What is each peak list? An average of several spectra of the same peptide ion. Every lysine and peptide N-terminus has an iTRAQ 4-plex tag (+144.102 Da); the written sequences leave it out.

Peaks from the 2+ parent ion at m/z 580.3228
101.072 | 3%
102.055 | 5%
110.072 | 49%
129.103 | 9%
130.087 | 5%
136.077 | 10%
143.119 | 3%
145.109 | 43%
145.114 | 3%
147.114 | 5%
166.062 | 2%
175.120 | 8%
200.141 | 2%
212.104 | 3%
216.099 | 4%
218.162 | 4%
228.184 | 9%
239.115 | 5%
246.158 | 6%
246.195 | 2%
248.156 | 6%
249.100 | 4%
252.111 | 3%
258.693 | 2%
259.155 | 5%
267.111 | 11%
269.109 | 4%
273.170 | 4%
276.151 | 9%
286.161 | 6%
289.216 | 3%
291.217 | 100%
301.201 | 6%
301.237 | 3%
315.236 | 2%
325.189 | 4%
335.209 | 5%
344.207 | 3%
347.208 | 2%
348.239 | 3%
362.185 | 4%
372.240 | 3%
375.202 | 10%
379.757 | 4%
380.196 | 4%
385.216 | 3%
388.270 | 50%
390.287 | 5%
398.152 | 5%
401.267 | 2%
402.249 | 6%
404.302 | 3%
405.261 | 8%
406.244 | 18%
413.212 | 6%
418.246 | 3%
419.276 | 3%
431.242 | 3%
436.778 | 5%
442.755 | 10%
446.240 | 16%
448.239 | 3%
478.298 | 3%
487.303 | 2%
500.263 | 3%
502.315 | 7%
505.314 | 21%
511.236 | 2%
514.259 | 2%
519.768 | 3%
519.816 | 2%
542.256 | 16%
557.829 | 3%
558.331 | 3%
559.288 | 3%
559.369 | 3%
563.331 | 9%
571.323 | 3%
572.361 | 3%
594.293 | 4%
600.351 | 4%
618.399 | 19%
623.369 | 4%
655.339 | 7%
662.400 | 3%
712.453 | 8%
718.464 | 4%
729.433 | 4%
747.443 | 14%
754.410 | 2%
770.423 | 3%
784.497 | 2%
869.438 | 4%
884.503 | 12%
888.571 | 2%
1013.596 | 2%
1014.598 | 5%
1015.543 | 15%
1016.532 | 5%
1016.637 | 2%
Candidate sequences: {"MHEIVDK": 0.99}
PTMs: only the fixed ones
Calculated monoisotopic mass: 1158.6311 Da
Share of listed intensity explained: 51%
Order taken from the database: none
Annotation: 291.217 = y1 | 406.244 = y2 | 505.314 = y3 | 618.399 = y4 | 747.443 = y5 | 884.503 = y6 | 442.755 = y6^2+ | 276.151 = b1 | 413.212 = b2 | 542.256 = b3 | 655.339 = b4 | 754.410 = b5 | 869.438 = b6 | 487.303 = y3-H2O | 729.433 = y5-H2O | 248.156 = a1 | 385.216 = a2 | 514.259 = a3 | 571.323 = p-H2O^2+ | 239.115 = int HE-CO | 249.100 = int HE-H2O | 267.111 = int HE | 362.185 = int HEI-H2O | 380.196 = int HEI | 102.055 = immonium E | 110.072 = immonium H | 145.109 = intact tag

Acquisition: The biological source of the sample is Plasmodium falciparum. Fragmentation type: HCD.